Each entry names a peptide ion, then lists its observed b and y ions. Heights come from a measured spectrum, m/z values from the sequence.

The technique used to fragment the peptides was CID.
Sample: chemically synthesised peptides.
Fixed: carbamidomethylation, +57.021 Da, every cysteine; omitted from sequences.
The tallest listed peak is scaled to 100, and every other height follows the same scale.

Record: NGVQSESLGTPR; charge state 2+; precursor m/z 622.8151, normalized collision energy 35
```text
MZ:175.119 | ab:1 | assignment:y1
MZ:271.140 | ab:41 | assignment:b3
MZ:272.172 | ab:44 | assignment:y2
MZ:373.219 | ab:30 | assignment:y3
MZ:380.203 | ab:1 | assignment:y7^2
MZ:399.199 | ab:8 | assignment:b4
MZ:423.719 | ab:1 | assignment:y8^2
MZ:430.241 | ab:47 | assignment:y4
MZ:486.231 | ab:3 | assignment:b5
MZ:487.749 | ab:7 | assignment:y9^2
MZ:537.283 | ab:10 | assignment:y10^2
MZ:543.325 | ab:13 | assignment:y5
MZ:565.794 | ab:2 | assignment:y11^2
MZ:615.273 | ab:3 | assignment:b6
MZ:630.357 | ab:27 | assignment:y6
MZ:702.305 | ab:3 | assignment:b7
MZ:759.400 | ab:16 | assignment:y7
MZ:815.389 | ab:11 | assignment:b8
MZ:846.432 | ab:55 | assignment:y8
MZ:872.411 | ab:14 | assignment:b9
MZ:973.458 | ab:21 | assignment:b10
MZ:974.490 | ab:100 | assignment:y9
MZ:1070.511 | ab:2 | assignment:b11
MZ:1073.559 | ab:2 | assignment:y10
MZ:1130.580 | ab:1 | assignment:y11
```

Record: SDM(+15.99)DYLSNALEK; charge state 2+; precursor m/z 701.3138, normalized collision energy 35
```text
MZ:203.066 | ab:1 | assignment:b2
MZ:276.155 | ab:7 | assignment:y2
MZ:331.179 | ab:1 | assignment:y6^2
MZ:350.102 | ab:4 | assignment:b3
MZ:389.239 | ab:10 | assignment:y3
MZ:460.277 | ab:13 | assignment:y4
MZ:465.129 | ab:12 | assignment:b4
MZ:469.253 | ab:1 | assignment:y8^2
MZ:526.767 | ab:1 | assignment:y9^2
MZ:574.320 | ab:25 | assignment:y5
MZ:600.284 | ab:48 | assignment:y10^2
MZ:628.192 | ab:33 | assignment:b5
MZ:657.798 | ab:4 | assignment:y11^2
MZ:661.352 | ab:100 | assignment:y6
MZ:741.276 | ab:38 | assignment:b6
MZ:774.436 | ab:78 | assignment:y7
MZ:828.308 | ab:10 | assignment:b7
MZ:937.499 | ab:27 | assignment:y8
MZ:942.351 | ab:4 | assignment:b8
MZ:1013.388 | ab:6 | assignment:b9
MZ:1052.526 | ab:27 | assignment:y9
MZ:1126.472 | ab:9 | assignment:b10
MZ:1199.561 | ab:2 | assignment:y10
MZ:1255.515 | ab:12 | assignment:b11
```

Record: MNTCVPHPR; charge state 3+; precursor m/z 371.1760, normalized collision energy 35
```text
MZ:136.589 | ab:1 | assignment:y2^2
MZ:175.119 | ab:1 | assignment:y1
MZ:205.119 | ab:1 | assignment:y3^2
MZ:246.091 | ab:19 | assignment:b2
MZ:253.645 | ab:6 | assignment:y4^2
MZ:272.172 | ab:10 | assignment:y2
MZ:303.180 | ab:4 | assignment:y5^2
MZ:347.138 | ab:3 | assignment:b3
MZ:383.195 | ab:10 | assignment:y6^2
MZ:409.231 | ab:2 | assignment:y3
MZ:420.678 | ab:1 | assignment:b7^2
MZ:433.719 | ab:70 | assignment:y7^2
MZ:469.205 | ab:1 | assignment:b8^2
MZ:490.740 | ab:100 | assignment:y8^2
MZ:506.283 | ab:24 | assignment:y4
MZ:507.169 | ab:8 | assignment:b4
MZ:605.352 | ab:5 | assignment:y5
MZ:606.237 | ab:2 | assignment:b5
MZ:703.290 | ab:1 | assignment:b6
MZ:765.382 | ab:2 | assignment:y6
```

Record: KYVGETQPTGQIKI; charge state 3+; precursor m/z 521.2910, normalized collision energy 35
```text
MZ:187.144 | ab:2 | assignment:y3^2
MZ:196.121 | ab:1 | assignment:b3^2
MZ:251.173 | ab:1 | assignment:y4^2
MZ:260.197 | ab:31 | assignment:y2
MZ:289.153 | ab:1 | assignment:b5^2
MZ:292.166 | ab:13 | assignment:b2
MZ:330.208 | ab:1 | assignment:y6^2
MZ:373.281 | ab:8 | assignment:y3
MZ:378.734 | ab:75 | assignment:y7^2
MZ:391.234 | ab:22 | assignment:b3
MZ:403.706 | ab:66 | assignment:b7^2
MZ:442.764 | ab:9 | assignment:y8^2
MZ:448.255 | ab:8 | assignment:b4
MZ:452.232 | ab:5 | assignment:b8^2
MZ:493.287 | ab:28 | assignment:y9^2
MZ:501.340 | ab:11 | assignment:y4
MZ:502.756 | ab:31 | assignment:b9^2
MZ:531.267 | ab:3 | assignment:b10^2
MZ:558.361 | ab:14 | assignment:y5
MZ:577.298 | ab:29 | assignment:b5
MZ:586.320 | ab:17 | assignment:y11^2
MZ:595.296 | ab:10 | assignment:b11^2
MZ:635.854 | ab:7 | assignment:y12^2
MZ:651.838 | ab:67 | assignment:b12^2
MZ:659.409 | ab:9 | assignment:y6
MZ:678.346 | ab:19 | assignment:b6
MZ:715.886 | ab:65 | assignment:b13^2
MZ:717.385 | ab:26 | assignment:y13^2
MZ:756.461 | ab:100 | assignment:y7
MZ:806.404 | ab:61 | assignment:b7
MZ:884.520 | ab:2 | assignment:y8
MZ:903.457 | ab:1 | assignment:b8
MZ:1004.505 | ab:1 | assignment:b9
MZ:1061.526 | ab:1 | assignment:b10
MZ:1171.632 | ab:1 | assignment:y11
MZ:1189.585 | ab:1 | assignment:b11
MZ:1302.669 | ab:1 | assignment:b12
```

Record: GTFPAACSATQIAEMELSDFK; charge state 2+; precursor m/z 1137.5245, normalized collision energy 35
```text
MZ:403.198 | ab:1 | assignment:b4
MZ:409.208 | ab:1 | assignment:y3
MZ:474.235 | ab:1 | assignment:b5
MZ:496.240 | ab:4 | assignment:y4
MZ:545.272 | ab:1 | assignment:b6
MZ:591.789 | ab:1 | assignment:y10^2
MZ:609.324 | ab:4 | assignment:y5
MZ:705.302 | ab:2 | assignment:b7
MZ:706.342 | ab:1 | assignment:y12^2
MZ:738.367 | ab:6 | assignment:y6
MZ:741.861 | ab:1 | assignment:y13^2
MZ:785.377 | ab:1 | assignment:y14^2
MZ:792.334 | ab:1 | assignment:b8
MZ:863.372 | ab:2 | assignment:b9
MZ:865.392 | ab:1 | assignment:y15^2
MZ:869.407 | ab:9 | assignment:y7
MZ:900.911 | ab:5 | assignment:y16^2
MZ:936.429 | ab:1 | assignment:y17^2
MZ:964.419 | ab:2 | assignment:b10
MZ:984.956 | ab:100 | assignment:y18^2
MZ:998.450 | ab:10 | assignment:y8
MZ:1058.490 | ab:26 | assignment:y19^2
MZ:1069.487 | ab:20 | assignment:y9
MZ:1092.478 | ab:4 | assignment:b11
MZ:1182.571 | ab:13 | assignment:y10
MZ:1205.562 | ab:5 | assignment:b12
MZ:1276.599 | ab:3 | assignment:b13
MZ:1310.630 | ab:10 | assignment:y11
MZ:1405.642 | ab:4 | assignment:b14
MZ:1411.677 | ab:19 | assignment:y12
MZ:1482.714 | ab:13 | assignment:y13
MZ:1536.682 | ab:3 | assignment:b15
MZ:1569.746 | ab:19 | assignment:y14
MZ:1665.725 | ab:3 | assignment:b16
MZ:1729.777 | ab:20 | assignment:y15
MZ:1778.809 | ab:3 | assignment:b17
MZ:1800.814 | ab:10 | assignment:y16
MZ:1865.841 | ab:1 | assignment:b18
MZ:1871.851 | ab:2 | assignment:y17
MZ:1968.904 | ab:4 | assignment:y18
MZ:1980.868 | ab:5 | assignment:b19
```

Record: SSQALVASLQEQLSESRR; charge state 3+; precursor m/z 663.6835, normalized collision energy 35
```text
MZ:303.130 | ab:3 | assignment:b3
MZ:317.667 | ab:1 | assignment:y5^2
MZ:374.167 | ab:11 | assignment:b4
MZ:374.209 | ab:11 | assignment:y6^2
MZ:418.252 | ab:1 | assignment:y3
MZ:438.238 | ab:1 | assignment:y7^2
MZ:487.251 | ab:17 | assignment:b5
MZ:502.760 | ab:3 | assignment:y8^2
MZ:566.789 | ab:5 | assignment:y9^2
MZ:586.320 | ab:19 | assignment:b6
MZ:623.331 | ab:10 | assignment:y10^2
MZ:657.357 | ab:4 | assignment:b7
MZ:666.847 | ab:1 | assignment:y11^2
MZ:702.365 | ab:89 | assignment:y12^2
MZ:744.389 | ab:4 | assignment:b8
MZ:747.411 | ab:1 | assignment:y6
MZ:751.900 | ab:100 | assignment:y13^2
MZ:808.442 | ab:63 | assignment:y14^2
MZ:843.960 | ab:58 | assignment:y15^2
MZ:857.473 | ab:2 | assignment:b9
MZ:875.469 | ab:1 | assignment:y7
MZ:907.990 | ab:19 | assignment:y16^2
MZ:951.506 | ab:1 | assignment:y17^2
MZ:985.531 | ab:1 | assignment:b10
MZ:1242.632 | ab:1 | assignment:b12
```

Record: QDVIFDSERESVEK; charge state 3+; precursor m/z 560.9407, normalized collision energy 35
```text
MZ:188.116 | ab:1 | assignment:y3^2
MZ:244.093 | ab:3 | assignment:b2
MZ:276.155 | ab:1 | assignment:y2
MZ:296.153 | ab:1 | assignment:y5^2
MZ:343.161 | ab:3 | assignment:b3
MZ:374.203 | ab:1 | assignment:y6^2
MZ:375.224 | ab:1 | assignment:y3
MZ:456.245 | ab:1 | assignment:b4
MZ:462.256 | ab:2 | assignment:y4
MZ:482.241 | ab:19 | assignment:y8^2
MZ:539.754 | ab:27 | assignment:y9^2
MZ:545.762 | ab:5 | assignment:b9^2
MZ:591.298 | ab:1 | assignment:y5
MZ:603.314 | ab:1 | assignment:b5
MZ:610.283 | ab:1 | assignment:b10^2
MZ:613.288 | ab:100 | assignment:y10^2
MZ:669.830 | ab:37 | assignment:y11^2
MZ:703.333 | ab:1 | assignment:b12^2
MZ:718.341 | ab:3 | assignment:b6
MZ:719.365 | ab:24 | assignment:y12^2
MZ:747.400 | ab:1 | assignment:y6
MZ:767.855 | ab:2 | assignment:b13^2
MZ:776.878 | ab:4 | assignment:y13^2
MZ:876.442 | ab:1 | assignment:y7
```

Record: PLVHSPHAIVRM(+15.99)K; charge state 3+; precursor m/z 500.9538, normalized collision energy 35
```text
MZ:147.113 | ab:1 | assignment:y1
MZ:211.144 | ab:22 | assignment:b2
MZ:224.139 | ab:1 | assignment:b4^2
MZ:275.163 | ab:4 | assignment:y4^2
MZ:294.148 | ab:1 | assignment:y2
MZ:310.213 | ab:10 | assignment:b3
MZ:316.182 | ab:1 | assignment:b6^2
MZ:331.705 | ab:1 | assignment:y5^2
MZ:367.223 | ab:7 | assignment:y6^2
MZ:384.711 | ab:19 | assignment:b7^2
MZ:420.230 | ab:14 | assignment:b8^2
MZ:435.753 | ab:13 | assignment:y7^2
MZ:447.271 | ab:8 | assignment:b4
MZ:450.249 | ab:4 | assignment:y3
MZ:476.772 | ab:5 | assignment:b9^2
MZ:484.279 | ab:13 | assignment:y8^2
MZ:526.306 | ab:2 | assignment:b10^2
MZ:527.795 | ab:25 | assignment:y9^2
MZ:534.303 | ab:4 | assignment:b5
MZ:549.318 | ab:8 | assignment:y4
MZ:596.324 | ab:65 | assignment:y10^2
MZ:631.356 | ab:7 | assignment:b6
MZ:645.859 | ab:100 | assignment:y11^2
MZ:662.402 | ab:13 | assignment:y5
MZ:677.874 | ab:3 | assignment:b12^2
MZ:702.401 | ab:34 | assignment:y12^2
MZ:733.439 | ab:13 | assignment:y6
MZ:768.415 | ab:4 | assignment:b7
MZ:839.452 | ab:1 | assignment:b8
MZ:870.498 | ab:1 | assignment:y7
MZ:967.551 | ab:3 | assignment:y8
MZ:1054.583 | ab:2 | assignment:y9
```

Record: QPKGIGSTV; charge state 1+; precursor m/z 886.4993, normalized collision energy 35
```text
MZ:306.166 | ab:1 | assignment:y3
MZ:354.214 | ab:2 | assignment:b3
MZ:363.187 | ab:1 | assignment:y4
MZ:411.235 | ab:1 | assignment:b4
MZ:476.271 | ab:1 | assignment:y5
MZ:524.319 | ab:2 | assignment:b5
MZ:533.293 | ab:7 | assignment:y6
MZ:581.341 | ab:1 | assignment:b6
MZ:661.388 | ab:100 | assignment:y7
MZ:668.373 | ab:1 | assignment:b7
MZ:758.441 | ab:2 | assignment:y8
MZ:769.420 | ab:5 | assignment:b8
```

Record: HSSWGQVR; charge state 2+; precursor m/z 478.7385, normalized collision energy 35
```text
MZ:175.119 | ab:45 | assignment:y1
MZ:225.098 | ab:50 | assignment:b2
MZ:230.137 | ab:6 | assignment:y4^2
MZ:274.187 | ab:5 | assignment:y2
MZ:278.119 | ab:12 | assignment:b5^2
MZ:312.130 | ab:5 | assignment:b3
MZ:323.177 | ab:2 | assignment:y5^2
MZ:342.148 | ab:8 | assignment:b6^2
MZ:366.693 | ab:3 | assignment:y6^2
MZ:391.683 | ab:4 | assignment:b7^2
MZ:402.246 | ab:20 | assignment:y3
MZ:459.267 | ab:25 | assignment:y4
MZ:498.210 | ab:7 | assignment:b4
MZ:645.347 | ab:33 | assignment:y5
MZ:683.290 | ab:8 | assignment:b6
MZ:732.379 | ab:100 | assignment:y6
MZ:782.358 | ab:26 | assignment:b7
MZ:819.411 | ab:79 | assignment:y7
```

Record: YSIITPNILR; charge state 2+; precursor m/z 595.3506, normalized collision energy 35
```text
MZ:175.119 | ab:1 | assignment:y1
MZ:251.103 | ab:7 | assignment:b2
MZ:288.203 | ab:4 | assignment:y2
MZ:306.695 | ab:1 | assignment:y5^2
MZ:357.219 | ab:2 | assignment:y6^2
MZ:364.187 | ab:14 | assignment:b3
MZ:401.287 | ab:1 | assignment:y3
MZ:413.761 | ab:1 | assignment:y7^2
MZ:470.303 | ab:20 | assignment:y8^2
MZ:477.271 | ab:27 | assignment:b4
MZ:513.819 | ab:1 | assignment:y9^2
MZ:515.330 | ab:1 | assignment:y4
MZ:578.318 | ab:15 | assignment:b5
MZ:612.383 | ab:67 | assignment:y5
MZ:675.371 | ab:1 | assignment:b6
MZ:713.430 | ab:100 | assignment:y6
MZ:789.414 | ab:1 | assignment:b7
MZ:826.515 | ab:64 | assignment:y7
MZ:902.498 | ab:2 | assignment:b8
MZ:939.599 | ab:15 | assignment:y8
MZ:1015.582 | ab:2 | assignment:b9
MZ:1026.631 | ab:3 | assignment:y9
```